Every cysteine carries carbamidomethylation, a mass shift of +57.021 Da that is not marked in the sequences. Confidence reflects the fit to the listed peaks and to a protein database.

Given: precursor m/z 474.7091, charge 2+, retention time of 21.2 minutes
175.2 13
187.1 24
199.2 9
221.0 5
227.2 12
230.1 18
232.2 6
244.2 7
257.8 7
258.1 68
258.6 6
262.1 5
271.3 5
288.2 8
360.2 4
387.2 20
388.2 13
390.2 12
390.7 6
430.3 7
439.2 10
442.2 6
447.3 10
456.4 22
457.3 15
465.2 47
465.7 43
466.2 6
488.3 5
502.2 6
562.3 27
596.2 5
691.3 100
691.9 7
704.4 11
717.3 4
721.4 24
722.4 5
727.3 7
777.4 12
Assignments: 175.2 [y1], 230.1 [a2], 232.2 [y2], 258.1 [b2], 360.2 [y3], 387.2 [b3], 439.2 [y7^2+], 447.3 [y4], 465.2 [precursor-H2O^2+], 502.2 [b4], 562.3 [y5], 691.3 [y6], 717.3 [b6]
Interpretation: AWEDSQGR
Confidence in the match: high
PTMs: none
Formula: C39H57N13O15
Calculated monoisotopic mass: 947.4097 Da
Error: -6.4 ppm
Intensity explained: 53%
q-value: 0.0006
Protein match: ferroxidase (AB1Y20_013345, A0AB34INZ2)
Residues: 166-173
Organism: Prymnesium parvum
Neutral mass: 947.404 Da

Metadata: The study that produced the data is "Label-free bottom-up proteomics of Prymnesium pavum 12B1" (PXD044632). The sample originates from Prymnesium parvum. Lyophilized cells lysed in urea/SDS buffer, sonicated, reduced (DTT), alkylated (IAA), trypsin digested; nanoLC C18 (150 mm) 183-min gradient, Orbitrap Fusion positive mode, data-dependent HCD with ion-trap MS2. Conditions of this sample: strain: 12B1; material: lyophilized cell pellet; extract: tryptic peptides (urea/SDS lysate). The peptides result from digestion with trypsin. Mass spectrometer Orbitrap Fusion, fragmentation CID. The fragment scans are low resolution (about ±0.5 m/z).